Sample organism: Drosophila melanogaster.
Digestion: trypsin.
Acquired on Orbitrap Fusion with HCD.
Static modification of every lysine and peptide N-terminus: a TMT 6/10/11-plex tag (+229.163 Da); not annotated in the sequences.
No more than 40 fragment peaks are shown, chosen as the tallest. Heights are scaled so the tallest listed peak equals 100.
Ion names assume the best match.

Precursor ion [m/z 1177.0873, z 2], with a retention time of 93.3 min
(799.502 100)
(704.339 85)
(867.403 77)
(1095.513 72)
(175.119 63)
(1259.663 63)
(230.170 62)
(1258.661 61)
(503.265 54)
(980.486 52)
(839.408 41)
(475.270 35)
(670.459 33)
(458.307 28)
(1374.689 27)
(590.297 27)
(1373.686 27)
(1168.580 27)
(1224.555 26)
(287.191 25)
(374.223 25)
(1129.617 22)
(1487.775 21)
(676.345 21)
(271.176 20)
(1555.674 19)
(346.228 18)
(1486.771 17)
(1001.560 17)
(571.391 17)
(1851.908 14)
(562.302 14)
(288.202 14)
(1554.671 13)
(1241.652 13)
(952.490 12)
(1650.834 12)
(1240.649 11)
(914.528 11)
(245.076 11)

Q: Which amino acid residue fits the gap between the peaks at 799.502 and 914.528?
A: Here the gap is 115.026, a match for aspartate (D) with its residue mass of 115.027.

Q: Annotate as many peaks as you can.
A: [(175.119, "y1 +R"), (288.202, "y2 +L"), (458.307, "y4 +GI"), (571.391, "y5 +I"), (670.459, "y6 +V"), (799.502, "y7 +E"), (914.528, "y8 +D"), (1001.560, "y9 +S"), (1129.617, "y10 +Q"), (1258.661, "y11 +E"), (1373.686, "y12 +D"), (1486.771, "y13 +I"), (287.191, "b1 +G"), (374.223, "b2 +S"), (503.265, "b3 +E"), (590.297, "b4 +S"), (704.339, "b5 +N"), (867.403, "b6 +Y"), (980.486, "b7 +I"), (1095.513, "b8 +D"), (1224.555, "b9 +E"), (1554.671, "b12 +QSD"), (271.176, "y2-NH3"), (1240.649, "y11-H2O"), (346.228, "a2"), (475.270, "a3"), (562.302, "a4"), (676.345, "a5"), (839.408, "a6"), (952.490, "a7"), (1168.580, "parent-NH3²⁺"), (245.076, "int DE"), (230.170, "whole tag"), (1241.652, "y11-H2O M+1"), (1259.663, "y11 M+1"), (1374.689, "y12 M+1"), (1487.775, "y13 M+1"), (1555.674, "b12 M+1")]

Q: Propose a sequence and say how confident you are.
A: GSESNYIDEQSDEVIGILR (prob. 99%)

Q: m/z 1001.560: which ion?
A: The identity of the m/z 1001.560 peak is y9: the last 9 residues (SDEVIGILR), charge 1+.

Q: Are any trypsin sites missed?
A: None.

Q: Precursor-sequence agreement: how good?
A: By calculation the m/z is 1177.0897, which means an error of -2.0 ppm.